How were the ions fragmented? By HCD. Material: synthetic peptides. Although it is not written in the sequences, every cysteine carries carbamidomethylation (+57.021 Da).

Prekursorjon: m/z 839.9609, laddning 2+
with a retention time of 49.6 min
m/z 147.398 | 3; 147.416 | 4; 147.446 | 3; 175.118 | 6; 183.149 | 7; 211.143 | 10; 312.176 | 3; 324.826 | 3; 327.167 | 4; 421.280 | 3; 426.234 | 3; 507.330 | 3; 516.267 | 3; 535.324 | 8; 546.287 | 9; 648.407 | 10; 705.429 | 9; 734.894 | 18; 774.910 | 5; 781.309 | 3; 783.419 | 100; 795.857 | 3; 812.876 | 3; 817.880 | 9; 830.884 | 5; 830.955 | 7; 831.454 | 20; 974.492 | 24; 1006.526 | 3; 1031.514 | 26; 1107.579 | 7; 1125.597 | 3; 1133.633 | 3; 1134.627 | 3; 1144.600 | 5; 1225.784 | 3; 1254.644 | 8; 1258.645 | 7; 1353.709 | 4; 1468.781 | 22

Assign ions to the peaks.
| m/z | ion |
|---|---|
| 175.118 | y1 |
| 312.176 | y2 |
| 546.287 | y4 |
| 974.492 | y8 |
| 1031.514 | y9 |
| 516.267 | y9++ |
| 1144.600 | y10 |
| 1258.645 | y11 |
| 1468.781 | y13 |
| 734.894 | y13++ |
| 783.419 | y14++ |
| 211.143 | b2 |
| 421.280 | b4 |
| 535.324 | b5 |
| 648.407 | b6 |
| 705.429 | b7 |
| 1133.633 | b11 |
| 1353.709 | y12-H2O |
| 774.910 | y14-NH3++ |
| 183.149 | a2 |
| 507.330 | a5 |
| 830.955 | p-H2O++ |
| 831.454 | p-NH3++ |
| 1134.627 | b11 isotope |

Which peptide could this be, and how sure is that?
IPPLNLGPPSFPHHR (99%)

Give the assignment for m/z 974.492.
Peak at m/z 974.492, assigned y8: the last 8 residues (PPSFPHHR), charge 1+.

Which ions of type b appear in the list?
b2, b4, b5, b6, b7 and b11.

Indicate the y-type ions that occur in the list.
y1, y2, y4, y8, y9, y10, y11, y13 and y14.

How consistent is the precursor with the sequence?
The calculated m/z comes out at 839.9624, for an error of -1.8 ppm.